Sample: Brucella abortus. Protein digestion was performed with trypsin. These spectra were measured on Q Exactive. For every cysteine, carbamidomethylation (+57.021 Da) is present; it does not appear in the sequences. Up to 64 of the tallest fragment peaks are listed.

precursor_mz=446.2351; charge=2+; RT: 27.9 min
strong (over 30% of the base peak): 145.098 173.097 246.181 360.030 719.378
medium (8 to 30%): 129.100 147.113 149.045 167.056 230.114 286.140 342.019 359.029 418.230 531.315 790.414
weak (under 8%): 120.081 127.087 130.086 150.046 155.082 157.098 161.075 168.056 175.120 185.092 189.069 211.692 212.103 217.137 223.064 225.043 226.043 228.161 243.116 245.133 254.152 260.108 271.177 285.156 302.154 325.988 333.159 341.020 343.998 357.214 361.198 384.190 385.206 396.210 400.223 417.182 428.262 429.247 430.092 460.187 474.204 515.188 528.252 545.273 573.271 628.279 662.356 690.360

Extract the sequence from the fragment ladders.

Neutral mass 890.456 Da (precursor m/z 446.2351, 2+).

Stepping through the y ions from the C-terminus, beginning from water plus a proton (19.018):
y1 147.113: +128.095 = K
y2 246.181: +99.068 = V
y4 418.230: +172.049 = tentatively D + G, order unknown
y5 531.315: +113.085 = L/I
y6 662.356: +131.041 = M
y7 719.378: +57.022 = G
y8 790.414: +71.036 = A
Delta mass, final y ion to intact peptide (MH+): 101.05 = T

Partial sequence: TAGML[172.049 Da]VK. Read L as L or I.

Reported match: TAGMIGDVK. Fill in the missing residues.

GD weighs 172.048, for the gap of 172.049.
The peptide's calculated mass is 890.453 Da.

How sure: near certain, 99%
Ions assigned:
y1-NH3 130.086
a2 145.098
y1 147.113
b2-H2O 155.082
int. GM-CO 161.075
int. GM 189.069
b3-H2O 212.103
int. MI-CO 217.137
b3 230.114
int. MI 245.133
y2 246.181
int. AGM 260.108
int. IGD 286.140
int. GMI 302.154
int. IGDV 385.206
y4-H2O 400.223
int. MIGD 417.182
y4 418.230
y5 531.315
b7-H2O 628.279
y6 662.356
y7 719.378
y8 790.414